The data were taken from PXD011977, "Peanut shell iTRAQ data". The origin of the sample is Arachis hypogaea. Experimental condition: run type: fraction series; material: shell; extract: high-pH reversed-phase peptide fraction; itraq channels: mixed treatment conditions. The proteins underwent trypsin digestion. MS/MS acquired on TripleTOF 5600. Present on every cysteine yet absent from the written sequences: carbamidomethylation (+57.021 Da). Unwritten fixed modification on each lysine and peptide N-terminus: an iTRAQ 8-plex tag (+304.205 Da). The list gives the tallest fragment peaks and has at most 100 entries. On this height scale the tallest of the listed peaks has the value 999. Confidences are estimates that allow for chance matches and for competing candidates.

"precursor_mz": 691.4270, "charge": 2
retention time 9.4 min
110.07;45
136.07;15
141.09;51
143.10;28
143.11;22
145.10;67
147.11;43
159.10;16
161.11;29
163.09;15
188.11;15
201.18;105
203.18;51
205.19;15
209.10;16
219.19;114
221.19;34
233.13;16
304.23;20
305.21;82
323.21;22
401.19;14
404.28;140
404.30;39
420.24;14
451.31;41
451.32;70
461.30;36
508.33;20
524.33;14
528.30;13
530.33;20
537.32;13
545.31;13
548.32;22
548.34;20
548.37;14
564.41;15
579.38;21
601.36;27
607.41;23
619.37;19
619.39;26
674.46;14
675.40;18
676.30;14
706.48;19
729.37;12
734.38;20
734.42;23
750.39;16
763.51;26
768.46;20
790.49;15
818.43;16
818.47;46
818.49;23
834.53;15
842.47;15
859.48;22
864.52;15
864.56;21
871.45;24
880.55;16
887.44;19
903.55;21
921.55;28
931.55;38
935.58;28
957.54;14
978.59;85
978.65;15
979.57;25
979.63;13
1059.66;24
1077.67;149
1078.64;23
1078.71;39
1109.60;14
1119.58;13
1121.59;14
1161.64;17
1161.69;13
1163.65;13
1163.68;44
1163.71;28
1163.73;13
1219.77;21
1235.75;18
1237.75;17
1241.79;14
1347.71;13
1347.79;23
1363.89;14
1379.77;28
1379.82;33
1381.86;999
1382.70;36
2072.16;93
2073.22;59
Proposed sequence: VGSAAQLK 60%; or VGSAAQIK 35%
The sequence fits with Ile and with Leu.
Explained peaks (top candidate):
451.32  y1+
564.41  y2+
763.51  y4+
834.53  y5+
921.55  y6+
978.59  y7+
404.28  b1+
461.30  b2+
548.34  b3+
619.37  b4+
818.47  b6+
931.55  b7+
903.55  y6-H2O+
530.33  b3-H2O+
601.36  b4-H2O+
1381.86  prec+